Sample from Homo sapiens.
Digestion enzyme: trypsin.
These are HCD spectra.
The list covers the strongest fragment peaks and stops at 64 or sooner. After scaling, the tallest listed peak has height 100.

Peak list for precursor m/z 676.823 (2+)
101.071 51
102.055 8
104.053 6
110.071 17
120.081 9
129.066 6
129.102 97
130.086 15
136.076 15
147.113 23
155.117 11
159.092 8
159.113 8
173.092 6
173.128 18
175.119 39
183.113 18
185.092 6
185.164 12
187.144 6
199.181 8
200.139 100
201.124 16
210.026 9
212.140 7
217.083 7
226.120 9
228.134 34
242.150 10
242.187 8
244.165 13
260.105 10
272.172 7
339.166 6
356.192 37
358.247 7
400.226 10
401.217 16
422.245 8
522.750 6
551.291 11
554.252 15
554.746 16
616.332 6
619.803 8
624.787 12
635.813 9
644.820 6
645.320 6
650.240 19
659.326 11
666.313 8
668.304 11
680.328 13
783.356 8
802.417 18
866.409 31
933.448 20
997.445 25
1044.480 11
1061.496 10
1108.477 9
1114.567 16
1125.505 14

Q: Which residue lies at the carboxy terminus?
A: Lysine, written K.

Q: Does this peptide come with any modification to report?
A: Yes, oxidation on M8.

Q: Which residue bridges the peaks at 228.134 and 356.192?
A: Spacing 128.058 -> glutamine (Q), residue mass 128.059.

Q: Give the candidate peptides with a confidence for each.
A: NLQMWEEM(ox)KK
Probability correct: 0.99
Next best: -

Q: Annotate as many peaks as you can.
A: imm. Q (101.07) | imm. E (102.06) | imm. M (104.05) | y1-H2O (129.10) | y1-NH3 (130.09) | y1 (147.11) | imm. W (159.09) | a2 (200.14) | b2 (228.13) | b3-NH3 (339.17) | b3 (356.19) | y3-CH4SO (358.25) | y3 (422.25) | y4 (551.29) | y8-H2O^2 (554.25) | y8-NH3^2 (554.75) | y5-CH4SO (616.33) | y9^2 (619.80) | precursor-CH4SO^2 (644.82) | precursor-CH4SO^2 M+1 (645.32) | precursor-NH3^2 (668.30) | y5 (680.33) | y6 (866.41) | y7-CH4SO (933.45) | y7 (997.45) | y8-NH3 (1108.48) | y8 (1125.51)

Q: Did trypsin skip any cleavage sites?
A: 1 left uncut: after K9.

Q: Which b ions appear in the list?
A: b2 and b3.